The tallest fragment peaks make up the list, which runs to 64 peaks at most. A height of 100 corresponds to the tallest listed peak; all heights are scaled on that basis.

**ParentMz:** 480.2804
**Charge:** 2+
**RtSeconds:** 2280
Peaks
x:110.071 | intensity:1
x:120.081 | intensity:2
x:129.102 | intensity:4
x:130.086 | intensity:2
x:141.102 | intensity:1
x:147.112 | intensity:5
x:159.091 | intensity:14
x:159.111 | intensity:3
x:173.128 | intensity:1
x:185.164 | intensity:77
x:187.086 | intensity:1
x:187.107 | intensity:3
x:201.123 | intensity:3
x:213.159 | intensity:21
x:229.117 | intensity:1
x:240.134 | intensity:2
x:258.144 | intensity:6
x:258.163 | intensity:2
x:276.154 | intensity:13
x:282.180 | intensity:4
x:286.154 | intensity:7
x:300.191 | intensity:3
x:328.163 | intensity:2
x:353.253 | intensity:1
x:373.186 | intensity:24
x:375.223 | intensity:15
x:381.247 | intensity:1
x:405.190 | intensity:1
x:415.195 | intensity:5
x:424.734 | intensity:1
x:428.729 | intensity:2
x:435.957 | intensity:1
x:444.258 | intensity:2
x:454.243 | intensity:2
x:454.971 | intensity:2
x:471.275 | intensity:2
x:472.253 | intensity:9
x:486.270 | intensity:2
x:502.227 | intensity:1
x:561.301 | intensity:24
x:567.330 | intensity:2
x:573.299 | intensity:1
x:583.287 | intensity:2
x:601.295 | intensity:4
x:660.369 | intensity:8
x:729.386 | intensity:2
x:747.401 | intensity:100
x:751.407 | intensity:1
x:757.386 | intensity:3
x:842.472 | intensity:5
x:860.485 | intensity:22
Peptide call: VLSVWVEK
Match probability: 99%
Elemental formula: C46H74N10O12
Calculated monoisotopic mass: 958.5488 Da
Precursor error: -2.6 ppm
Matched intensity: 92%
Source protein: Acetyl-coenzyme A thioesterase (ACOT12, Q8WYK0)
Protein's organism: Homo sapiens
Measured neutral mass: 958.546 Da
Stretches of unproven order: none
Peak labels:
129.10 → y1-H2O
130.09 → y1-NH3
147.11 → y1
159.09 → imm. W
159.11 → internal SV-CO
173.13 → internal LS-CO
185.16 → a2
187.11 → internal SV
201.12 → internal LS
213.16 → b2
229.12 → internal VE
258.14 → y2-H2O
276.15 → y2
282.18 → b3-H2O
286.15 → internal VW
300.19 → b3
373.19 → internal SVW
375.22 → y3
381.25 → b4-H2O
415.20 → internal WVE
471.28 → parent-H2O 2+
472.25 → internal SVWV
486.27 → internal LSVW
561.30 → y4
567.33 → b5-H2O
660.37 → y5
729.39 → y6-H2O
747.40 → y6
842.47 → y7-H2O
860.49 → y7

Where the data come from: Species sampled: Homo sapiens. Acquired with HCD fragmentation.